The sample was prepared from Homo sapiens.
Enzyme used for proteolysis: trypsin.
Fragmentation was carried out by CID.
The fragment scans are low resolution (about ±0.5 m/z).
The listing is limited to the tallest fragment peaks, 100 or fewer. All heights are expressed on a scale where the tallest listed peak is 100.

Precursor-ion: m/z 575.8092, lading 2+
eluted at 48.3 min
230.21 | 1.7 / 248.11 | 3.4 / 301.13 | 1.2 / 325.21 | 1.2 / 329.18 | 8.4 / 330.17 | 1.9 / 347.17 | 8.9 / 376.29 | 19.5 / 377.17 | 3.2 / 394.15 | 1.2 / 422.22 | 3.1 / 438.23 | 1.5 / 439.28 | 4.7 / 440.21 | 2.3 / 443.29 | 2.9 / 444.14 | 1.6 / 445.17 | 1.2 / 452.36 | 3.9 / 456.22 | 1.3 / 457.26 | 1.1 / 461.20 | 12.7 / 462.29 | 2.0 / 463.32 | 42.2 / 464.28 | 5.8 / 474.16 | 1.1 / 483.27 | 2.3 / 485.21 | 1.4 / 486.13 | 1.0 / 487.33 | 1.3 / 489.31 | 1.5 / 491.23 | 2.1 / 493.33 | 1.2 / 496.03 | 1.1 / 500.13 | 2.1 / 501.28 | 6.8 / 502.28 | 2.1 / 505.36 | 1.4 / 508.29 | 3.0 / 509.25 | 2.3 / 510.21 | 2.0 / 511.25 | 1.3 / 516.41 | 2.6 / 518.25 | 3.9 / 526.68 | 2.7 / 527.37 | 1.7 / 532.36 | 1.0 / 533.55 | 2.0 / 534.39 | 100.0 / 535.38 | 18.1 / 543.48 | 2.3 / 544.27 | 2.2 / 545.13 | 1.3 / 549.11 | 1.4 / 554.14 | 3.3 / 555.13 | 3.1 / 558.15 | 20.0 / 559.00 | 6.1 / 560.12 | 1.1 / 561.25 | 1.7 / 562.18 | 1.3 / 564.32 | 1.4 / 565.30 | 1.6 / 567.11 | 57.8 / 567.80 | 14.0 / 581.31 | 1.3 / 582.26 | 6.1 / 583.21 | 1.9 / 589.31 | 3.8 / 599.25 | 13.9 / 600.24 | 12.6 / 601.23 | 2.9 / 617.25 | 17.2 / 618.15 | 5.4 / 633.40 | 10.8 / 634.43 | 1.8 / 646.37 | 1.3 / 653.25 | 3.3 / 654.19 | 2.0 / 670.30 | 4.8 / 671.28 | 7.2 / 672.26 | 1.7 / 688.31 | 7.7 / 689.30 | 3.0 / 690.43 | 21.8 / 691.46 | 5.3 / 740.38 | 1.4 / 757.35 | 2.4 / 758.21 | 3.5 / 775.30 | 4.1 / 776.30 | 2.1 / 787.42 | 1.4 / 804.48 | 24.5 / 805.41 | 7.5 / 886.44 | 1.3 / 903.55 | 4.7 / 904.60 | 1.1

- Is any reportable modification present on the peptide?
  Yes, report carbamidomethylation on C1 and a TMT 6/10/11-plex tag on K9.

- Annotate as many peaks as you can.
  248.11,b2
329.18,b3-H2O
347.17,b3
376.29,y1
377.17,y1 M+1
461.20,b4
462.29,b4 M+1
463.32,y2
464.28,y2 M+1
500.13,b5-H2O
501.28,b5-NH3
502.28,b5-NH3 M+1
516.41,y3-H2O
518.25,b5
534.39,y3
535.38,y3 M+1
567.11,precursor-H2O²⁺
589.31,a6
599.25,b6-H2O
617.25,b6
618.15,b6 M+1
633.40,y4
634.43,y4 M+1
670.30,b7-H2O
671.28,b7-NH3
672.26,b7-NH3 M+1
688.31,b7
689.30,b7 M+1
690.43,y5
691.46,y5 M+1
757.35,b8-H2O
775.30,b8
776.30,b8 M+1
804.48,y6
805.41,y6 M+1
903.55,y7
904.60,y7 M+1

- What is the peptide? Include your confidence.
  C[+57.0215]SVNGVASK[+229.1629]
Conf.: 0.99
Other contenders: none

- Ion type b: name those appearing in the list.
  b2, b3, b4, b5, b6, b7 and b8.

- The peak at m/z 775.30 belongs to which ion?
  m/z 775.30 represents b8, namely the first 8 residues (CSVNGVAS), charge 1+.

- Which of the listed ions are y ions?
  y1, y2, y3, y4, y5, y6 and y7.

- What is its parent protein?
  Methylcrotonoyl-CoA carboxylase subunit alpha, mitochondrial (MCCC1, Q96RQ3), residues 600 to 608.